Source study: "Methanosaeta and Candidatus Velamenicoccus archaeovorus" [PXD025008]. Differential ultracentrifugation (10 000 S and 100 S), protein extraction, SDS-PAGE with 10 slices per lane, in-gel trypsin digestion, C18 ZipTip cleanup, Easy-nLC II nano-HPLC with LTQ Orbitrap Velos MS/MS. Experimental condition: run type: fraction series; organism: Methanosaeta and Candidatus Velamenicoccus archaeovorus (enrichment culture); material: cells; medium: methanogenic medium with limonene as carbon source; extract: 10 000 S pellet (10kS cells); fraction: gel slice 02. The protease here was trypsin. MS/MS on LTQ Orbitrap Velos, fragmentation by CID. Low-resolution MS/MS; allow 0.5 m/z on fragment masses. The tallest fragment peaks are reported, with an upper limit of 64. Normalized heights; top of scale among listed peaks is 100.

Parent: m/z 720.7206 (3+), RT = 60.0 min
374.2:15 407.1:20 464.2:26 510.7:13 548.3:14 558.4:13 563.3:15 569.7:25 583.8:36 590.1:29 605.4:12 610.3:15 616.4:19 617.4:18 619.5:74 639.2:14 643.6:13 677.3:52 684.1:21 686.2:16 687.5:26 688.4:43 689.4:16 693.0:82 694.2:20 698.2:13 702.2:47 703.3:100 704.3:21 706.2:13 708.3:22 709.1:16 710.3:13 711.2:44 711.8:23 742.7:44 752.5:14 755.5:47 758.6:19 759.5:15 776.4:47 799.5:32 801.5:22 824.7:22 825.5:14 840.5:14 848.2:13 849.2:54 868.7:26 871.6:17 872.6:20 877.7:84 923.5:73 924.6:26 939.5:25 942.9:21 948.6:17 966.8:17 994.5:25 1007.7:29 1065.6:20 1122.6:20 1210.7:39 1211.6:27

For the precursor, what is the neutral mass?
Applying (m/z − 1.00728) × 3 yields 2159.140 Da.

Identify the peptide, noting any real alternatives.
GRVETIVPSVGAAFVNVGMEK - high

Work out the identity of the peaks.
{"407.1": "y3", "464.2": "y4", "548.3": "b11²⁺", "563.3": "y5", "583.8": "b12²⁺", "619.5": "b13²⁺", "677.3": "y6", "684.1": "b14-H2O²⁺", "693.0": "b14²⁺", "703.3": "y14²⁺", "742.7": "b15²⁺", "755.5": "b7", "776.4": "y7", "799.5": "b16²⁺", "849.2": "b17²⁺", "868.7": "b18-H2O²⁺", "877.7": "b18²⁺", "923.5": "y8", "939.5": "b9", "942.9": "b19²⁺", "994.5": "y9", "1007.7": "b20²⁺", "1065.6": "y10", "1122.6": "y11"}

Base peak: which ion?
The peak at m/z 703.3 is assigned to y14²⁺, which represents the last 14 residues (PSVGAAFVNVGMEK), charge 2+.

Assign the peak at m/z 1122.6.
Peak m/z 1122.6 -> y11: the last 11 residues (GAAFVNVGMEK), charge 1+.